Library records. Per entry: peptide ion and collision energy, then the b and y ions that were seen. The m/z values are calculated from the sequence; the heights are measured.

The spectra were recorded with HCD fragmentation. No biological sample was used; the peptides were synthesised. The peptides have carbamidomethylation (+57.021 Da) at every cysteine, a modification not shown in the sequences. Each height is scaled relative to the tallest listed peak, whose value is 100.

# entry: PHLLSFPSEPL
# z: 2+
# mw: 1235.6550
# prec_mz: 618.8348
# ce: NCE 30
m/z|I %|annotation
229.155|100|y2
1008.515|17|b9
695.388|14|b6
235.119|9|b2
132.102|6|y1
548.319|6|b5
348.203|5|b3
461.287|5|b4
542.282|5|y5
879.472|3|b8
358.197|1|y3
792.440|1|b7
//

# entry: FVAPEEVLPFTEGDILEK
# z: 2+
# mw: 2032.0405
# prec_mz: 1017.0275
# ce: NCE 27
m/z|I %|annotation
1148.583|100|y10
858.441|40|y15²⁺
1261.667|29|y11
247.144|18|b2
893.959|18|y16²⁺
885.472|13|b8
772.388|11|b7
1360.736|9|y12
1715.874|9|y15
318.181|8|b3
673.319|6|b6
674.372|5|y6
904.462|5|y8
1489.778|5|y13
389.239|4|y3
502.324|4|y4
803.415|3|y7
1051.531|3|y9
147.113|2|y1
276.155|2|y2
1618.821|2|y14
1786.911|2|y16
544.277|1|b5
574.795|1|y10²⁺
//

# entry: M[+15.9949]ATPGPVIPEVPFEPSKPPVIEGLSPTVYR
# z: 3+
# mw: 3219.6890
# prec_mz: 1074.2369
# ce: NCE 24
m/z|I %|annotation
219.080|100|b2
1451.292|79|y27²⁺
1219.652|77|y22²⁺
320.127|55|b3
1057.070|25|y19²⁺
714.398|23|y13²⁺
783.407|20|b8
1374.255|14|y25²⁺
1427.789|14|y13
870.488|12|y16²⁺
1276.194|12|y23²⁺
474.202|7|b5
1106.604|5|y20²⁺
1108.571|5|b11
1402.765|5|y26²⁺
670.323|4|b7
892.489|4|y8
1739.969|4|y16
1021.531|2|y9
1134.615|2|y10
1501.816|2|y28²⁺
//

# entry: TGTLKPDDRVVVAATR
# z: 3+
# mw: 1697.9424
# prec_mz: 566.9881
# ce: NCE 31
m/z|I %|annotation
493.791|100|y9²⁺
599.831|97|y11²⁺
663.878|33|y12²⁺
260.124|19|b3
720.420|18|y13²⁺
436.277|17|y8²⁺
713.383|15|b7
799.455|12|y15²⁺
175.119|11|y1
770.944|7|y14²⁺
159.076|6|b2
373.208|4|b4
517.309|4|y5
418.241|3|y4
492.759|3|b9²⁺
551.304|3|y10²⁺
591.828|3|b11²⁺
616.378|3|y6
715.446|3|y7
712.399|2|b14²⁺
828.410|1|b8
//